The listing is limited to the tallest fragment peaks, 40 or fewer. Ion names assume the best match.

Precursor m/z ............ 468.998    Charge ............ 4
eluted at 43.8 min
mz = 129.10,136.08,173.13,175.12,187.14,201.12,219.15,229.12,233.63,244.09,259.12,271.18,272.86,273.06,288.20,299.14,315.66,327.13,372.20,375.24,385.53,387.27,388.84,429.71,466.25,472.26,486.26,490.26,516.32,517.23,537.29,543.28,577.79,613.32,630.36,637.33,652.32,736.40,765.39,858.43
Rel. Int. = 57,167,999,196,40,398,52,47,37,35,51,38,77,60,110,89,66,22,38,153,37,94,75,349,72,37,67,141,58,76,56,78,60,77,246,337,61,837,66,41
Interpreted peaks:
175.12  y1 +R
288.20  y2 +L
387.27  y3 +V
516.32  y4 +E
630.36  y5 +N
517.23  b4
259.12  b4++
315.66  b5++ +L
372.20  b6++ +L
858.43  b7 +D
429.71  b7++
486.26  b8++ +L
543.28  b9++ +N
271.18  y2-NH3
613.32  y5-NH3
577.79  b10-H2O++
Proposed peptide: HNQHLLDLNSANEVLR
Reliability: confident, 99%
Elemental formula: C79H129N27O26; Theoretical neutral mass: 1871.9602 Da; Share of listed intensity explained: 29%; Residues the ladder does not order: H1-H4, S10-A11
Probably mixed in: TVVFDSIR, 2+, precursor 468.76. Ions: b2 201.12, y3 375.24, y4 490.26, y5 637.33, y6 736.40

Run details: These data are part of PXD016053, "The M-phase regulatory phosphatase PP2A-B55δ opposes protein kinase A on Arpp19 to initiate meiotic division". Sample species: Xenopus laevis. Digested with trypsin. Note that the instrument was Q Exactive Plus.